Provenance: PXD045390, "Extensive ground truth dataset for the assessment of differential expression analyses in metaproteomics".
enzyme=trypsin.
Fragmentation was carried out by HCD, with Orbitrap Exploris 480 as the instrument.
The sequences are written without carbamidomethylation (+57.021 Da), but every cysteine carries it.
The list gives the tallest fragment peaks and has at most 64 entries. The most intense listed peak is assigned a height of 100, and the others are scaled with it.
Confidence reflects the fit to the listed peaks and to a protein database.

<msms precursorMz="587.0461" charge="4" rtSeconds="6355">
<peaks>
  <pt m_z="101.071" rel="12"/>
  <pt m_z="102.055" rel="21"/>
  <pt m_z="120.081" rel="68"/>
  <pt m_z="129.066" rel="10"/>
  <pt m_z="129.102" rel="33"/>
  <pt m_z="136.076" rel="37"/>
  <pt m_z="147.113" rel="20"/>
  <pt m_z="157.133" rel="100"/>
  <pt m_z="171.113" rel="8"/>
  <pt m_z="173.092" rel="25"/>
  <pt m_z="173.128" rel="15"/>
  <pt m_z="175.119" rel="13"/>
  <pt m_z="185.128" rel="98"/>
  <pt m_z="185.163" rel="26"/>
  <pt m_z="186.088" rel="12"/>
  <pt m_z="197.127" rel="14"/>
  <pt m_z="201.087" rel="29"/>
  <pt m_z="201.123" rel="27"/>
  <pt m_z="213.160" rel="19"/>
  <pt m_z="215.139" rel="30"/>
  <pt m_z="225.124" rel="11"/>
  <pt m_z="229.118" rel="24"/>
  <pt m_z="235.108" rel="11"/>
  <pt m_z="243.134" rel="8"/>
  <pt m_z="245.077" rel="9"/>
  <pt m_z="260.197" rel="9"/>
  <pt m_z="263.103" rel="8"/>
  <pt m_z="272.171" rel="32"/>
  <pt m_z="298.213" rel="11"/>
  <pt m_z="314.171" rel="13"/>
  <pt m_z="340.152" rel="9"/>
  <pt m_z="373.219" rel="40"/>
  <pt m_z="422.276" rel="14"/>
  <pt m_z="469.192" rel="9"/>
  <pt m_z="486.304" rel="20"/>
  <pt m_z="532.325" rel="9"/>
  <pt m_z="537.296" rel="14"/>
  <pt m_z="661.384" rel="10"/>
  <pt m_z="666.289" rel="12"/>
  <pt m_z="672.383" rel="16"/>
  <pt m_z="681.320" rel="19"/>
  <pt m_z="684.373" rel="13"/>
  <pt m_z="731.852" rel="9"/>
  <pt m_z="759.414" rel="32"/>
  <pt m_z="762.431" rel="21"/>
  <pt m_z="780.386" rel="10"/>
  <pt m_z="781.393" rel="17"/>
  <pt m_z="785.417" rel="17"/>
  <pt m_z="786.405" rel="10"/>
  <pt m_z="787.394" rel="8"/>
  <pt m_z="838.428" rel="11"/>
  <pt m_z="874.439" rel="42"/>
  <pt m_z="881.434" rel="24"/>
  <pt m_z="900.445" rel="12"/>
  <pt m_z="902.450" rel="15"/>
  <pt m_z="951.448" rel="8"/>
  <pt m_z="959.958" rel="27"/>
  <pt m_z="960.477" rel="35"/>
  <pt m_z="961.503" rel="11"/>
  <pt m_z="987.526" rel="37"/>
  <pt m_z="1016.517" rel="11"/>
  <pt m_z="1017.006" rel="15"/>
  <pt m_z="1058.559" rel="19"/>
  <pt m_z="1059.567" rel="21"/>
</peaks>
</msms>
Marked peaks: 102.055 -> immonium E, 120.081 -> immonium F, 129.102 -> y1-H2O, 136.076 -> immonium Y, 147.113 -> y1, 157.133 -> a2, 185.128 -> b2, 314.171 -> b3, 422.276 -> y3, 684.373 -> y5, 731.852 -> y11^2+, 781.393 -> y12^2+, 785.417 -> y6, 900.445 -> y7, 902.450 -> y14^2+, 951.448 -> y15-NH3^2+, 959.958 -> y15^2+
Candidates: {"LAELDELVRENYDTFDFKK": 0.99}
PTMs: none
Formula: C106H161N25O35
Calculated mass: 2344.1587 Da
Share of listed intensity explained: 39%
Order not shown by the fragments: L1-A2, E6-L7, R9-Y12, F15-D16, F17-K18